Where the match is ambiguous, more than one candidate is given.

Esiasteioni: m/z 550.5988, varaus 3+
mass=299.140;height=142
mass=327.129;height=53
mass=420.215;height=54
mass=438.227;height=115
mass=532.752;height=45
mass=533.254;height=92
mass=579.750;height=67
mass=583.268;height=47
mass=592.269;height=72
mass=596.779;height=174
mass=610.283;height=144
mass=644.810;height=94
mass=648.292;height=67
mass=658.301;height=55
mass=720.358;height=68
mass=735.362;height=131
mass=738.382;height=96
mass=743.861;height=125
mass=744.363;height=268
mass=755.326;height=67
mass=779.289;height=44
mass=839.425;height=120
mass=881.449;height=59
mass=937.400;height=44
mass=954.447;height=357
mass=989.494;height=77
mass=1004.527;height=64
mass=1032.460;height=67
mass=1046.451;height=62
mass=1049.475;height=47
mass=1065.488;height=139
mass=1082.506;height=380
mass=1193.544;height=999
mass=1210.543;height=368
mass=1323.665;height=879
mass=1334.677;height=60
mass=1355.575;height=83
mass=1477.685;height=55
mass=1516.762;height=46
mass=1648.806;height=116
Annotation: 1193.544 (y(10)-NH3), 1323.665 (y(11)), 1082.506 (y(9)), 954.447 (y(8)), 596.779 (y(10)-H2O++), 610.283 (y(5)), 299.140 (a(2)), 1065.488 (y(9)-NH3), 743.861 (y(12)++), 839.425 (y(7)), 438.227 (y(3)), 738.382 (y(6)), 533.254 (y(9)-NH3++), 592.269 (y(5)-H2O), 720.358 (y(6)-H2O), 420.215 (y(7)++), 327.129 (b(2)), 532.752 (y(9)-H2O++)
Possible sequences: {"YYIQQDTKGDYQK": "firm, 99%"}
Modified residues: none | Elemental formula: C74H108N18O25 | Precursor error: +0.8 ppm | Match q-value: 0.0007 | Peptide ends: one end was not made by the enzyme | Order not shown by the fragments: I3-Q4, G9-D10, Y11-K13

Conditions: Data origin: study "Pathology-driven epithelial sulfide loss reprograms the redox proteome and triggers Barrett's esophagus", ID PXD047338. The material is from Homo sapiens. The sample: material: esophageal biopsy. Protease: trypsin. MS/MS acquired on timsTOF Pro 2.